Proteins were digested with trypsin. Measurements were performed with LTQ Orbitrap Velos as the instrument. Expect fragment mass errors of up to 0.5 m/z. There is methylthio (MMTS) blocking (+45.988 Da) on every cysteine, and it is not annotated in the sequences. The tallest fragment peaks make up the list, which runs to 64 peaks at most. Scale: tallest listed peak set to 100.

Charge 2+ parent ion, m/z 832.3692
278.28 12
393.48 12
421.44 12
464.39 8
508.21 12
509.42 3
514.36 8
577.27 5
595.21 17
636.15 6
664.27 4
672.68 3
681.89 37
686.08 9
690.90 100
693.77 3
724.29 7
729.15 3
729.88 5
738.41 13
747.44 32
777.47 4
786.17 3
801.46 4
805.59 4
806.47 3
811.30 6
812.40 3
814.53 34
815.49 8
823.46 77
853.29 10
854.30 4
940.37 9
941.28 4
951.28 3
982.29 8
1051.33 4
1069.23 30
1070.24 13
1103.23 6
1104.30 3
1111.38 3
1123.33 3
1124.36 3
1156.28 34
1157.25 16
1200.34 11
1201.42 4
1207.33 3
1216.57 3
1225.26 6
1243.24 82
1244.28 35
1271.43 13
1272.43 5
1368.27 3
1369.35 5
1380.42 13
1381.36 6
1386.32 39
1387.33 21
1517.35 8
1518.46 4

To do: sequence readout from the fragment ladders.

Precursor: m/z 832.3692; charge: 2+; neutral mass: 1662.724 Da.

Reading the y ions from the C-terminus, with water plus a proton (19.018) as the start:
y2 278.28: +259.26 = a gap that may be K/Q + M (this step gives no order)
y(n) 724.29: +446.01 = a gap, left open
y(n) 853.29: +129.00 = E
y(n) 982.29: +129.00 = E
y(n) 1069.23: +86.94 = S
y(n) 1156.28: +87.05 = S
y(n) 1243.24: +86.96 = S
y(n) 1380.42: +137.18 = H
Difference between MH+ and the last y ion: 283.31 = a gap that may be P + W (this step gives no order)

In the b series, reading runs from the N-terminus and begins at a proton (1.007):
b(n) 421.44: +420.43 = a gap, left open
b(n) 508.21: +86.77 = S
b(n) 811.30: +303.09 = a gap that may be F + R, or M(+15.99) + R (this step gives no order)
b(n) 940.37: +129.07 = E
b(n) 1200.34: +259.97 = a gap that may be E + M, or F + L/I, or L/I + M(+15.99), or P + Y (this step gives no order)
b(n) 1271.43: +71.09 = A
b(n) 1386.32: +114.89 = D
b(n) 1517.35: +131.03 = M
Mass difference, last b ion to MH+ minus H2O: 128.37 = K/Q

From these steps alone: (283.31 Da)HSSSEE(259.97 Da)ADM(K/Q).

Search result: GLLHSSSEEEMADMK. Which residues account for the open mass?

283.31: GLL, 283.190 by calculation
259.97: EM, 260.083 by calculation
The peptide's calculated mass is 1662.723 Da.

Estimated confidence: very high, 99%
Peak identities: 278.28 -> y2 | 421.44 -> b4 | 508.21 -> b5 | 595.21 -> b6 or y5 | 664.27 -> b7-H2O | 690.90 -> y12^2 | 724.29 -> y6 | 738.41 -> y13-H2O^2 | 747.44 -> y13^2 | 811.30 -> b8 | 812.40 -> b8 iso1 | 823.46 -> precursor-H2O^2 | 853.29 -> y7 | 854.30 -> y7 iso1 | 940.37 -> b9 | 941.28 -> b9 iso1 | 982.29 -> y8 | 1069.23 -> y9 | 1070.24 -> y9 iso1 | 1156.28 -> y10 | 1157.25 -> y10 iso1 | 1200.34 -> b11 | 1201.42 -> b11 iso1 | 1225.26 -> y11-H2O | 1243.24 -> y11 | 1244.28 -> y11 iso1 | 1271.43 -> b12 | 1272.43 -> b12 iso1 | 1380.42 -> y12 | 1381.36 -> y12 iso1 | 1386.32 -> b13 | 1387.33 -> b13 iso1 | 1517.35 -> b14 | 1518.46 -> b14 iso1